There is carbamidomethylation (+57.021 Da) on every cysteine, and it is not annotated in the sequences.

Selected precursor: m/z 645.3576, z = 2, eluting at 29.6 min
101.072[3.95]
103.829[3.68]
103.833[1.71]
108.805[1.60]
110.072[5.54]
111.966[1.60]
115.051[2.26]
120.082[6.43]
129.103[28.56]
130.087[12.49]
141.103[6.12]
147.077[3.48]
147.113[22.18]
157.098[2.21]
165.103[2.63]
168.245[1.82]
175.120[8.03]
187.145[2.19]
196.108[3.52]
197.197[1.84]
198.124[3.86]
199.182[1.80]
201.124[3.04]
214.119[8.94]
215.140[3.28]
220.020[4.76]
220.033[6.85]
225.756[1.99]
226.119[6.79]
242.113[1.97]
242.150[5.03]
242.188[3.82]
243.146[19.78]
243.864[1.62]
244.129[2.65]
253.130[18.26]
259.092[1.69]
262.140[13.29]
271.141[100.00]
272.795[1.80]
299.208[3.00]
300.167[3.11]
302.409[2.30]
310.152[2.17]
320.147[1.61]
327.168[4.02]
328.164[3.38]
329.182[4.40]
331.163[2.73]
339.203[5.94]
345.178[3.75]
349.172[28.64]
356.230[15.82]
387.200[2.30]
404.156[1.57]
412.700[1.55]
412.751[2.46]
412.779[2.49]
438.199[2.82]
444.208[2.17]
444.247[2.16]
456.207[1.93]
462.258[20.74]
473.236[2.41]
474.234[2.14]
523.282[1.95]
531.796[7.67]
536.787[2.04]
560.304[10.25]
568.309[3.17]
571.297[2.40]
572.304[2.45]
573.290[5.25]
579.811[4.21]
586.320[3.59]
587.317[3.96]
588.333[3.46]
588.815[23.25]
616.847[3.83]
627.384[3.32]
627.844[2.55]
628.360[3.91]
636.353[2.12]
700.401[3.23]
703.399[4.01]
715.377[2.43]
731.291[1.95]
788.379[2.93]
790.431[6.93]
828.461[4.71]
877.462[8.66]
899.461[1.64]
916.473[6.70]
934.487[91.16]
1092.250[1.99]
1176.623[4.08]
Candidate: LK[GG]GSSIQLSDK
Estimated probability: 99%
Formula: C54H96N16O20
Theoretical neutral mass: 1288.6987 Da
Error: +1.5 ppm
Explained intensity: 52%
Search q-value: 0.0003
From protein: Transforming growth factor-beta receptor-associated protein 1 (TGFBRAP1, Q8WUH2)
Position in protein: 805-815
Taxon: Homo sapiens
Residues whose order the peaks leave open: none
Fragment ions:
m/z 101.072: Imm-Q
m/z 129.103: y1-H2O
m/z 130.087: y1-NH3
m/z 147.113: y1
m/z 201.124: int. SI
m/z 242.150: int. IQ
m/z 244.129: y2-H2O
m/z 262.140: y2
m/z 300.167: int. K[GG]G
m/z 329.182: int. SIQ
m/z 331.163: y3-H2O
m/z 339.203: b2-NH3
m/z 345.178: int. GSSI
m/z 349.172: y3
m/z 356.230: b2
m/z 387.200: int. K[GG]GS
m/z 444.208: int. QLSD
m/z 444.247: y4-H2O
m/z 462.258: y4
m/z 474.234: int. K[GG]GSS
m/z 572.304: b10++
m/z 573.290: y5-NH3
m/z 579.811: y10-H2O++
m/z 587.317: b5
m/z 588.815: y10++
m/z 636.353: precursor-H2O++
m/z 700.401: b6
m/z 703.399: y6
m/z 790.431: y7
m/z 828.461: b7
m/z 877.462: y8
m/z 916.473: y9-H2O
m/z 934.487: y9
m/z 1176.623: y10

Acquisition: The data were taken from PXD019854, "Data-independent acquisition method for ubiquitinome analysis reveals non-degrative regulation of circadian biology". Sample organism: Homo sapiens. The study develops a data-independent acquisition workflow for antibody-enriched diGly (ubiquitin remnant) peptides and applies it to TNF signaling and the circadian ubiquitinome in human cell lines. Sample conditions: strain: U2OS; material: cells; treatment: MG132 (proteasome inhibitor); dose: 10 µM; time: 4 h; medium: DMEM with 10% fetal bovine serum; extract: diGly (K-ε-GG) antibody enrichment; fraction: pool P2. Enzyme used for proteolysis: trypsin. The instrument was Q Exactive, and the fragmentation method was HCD.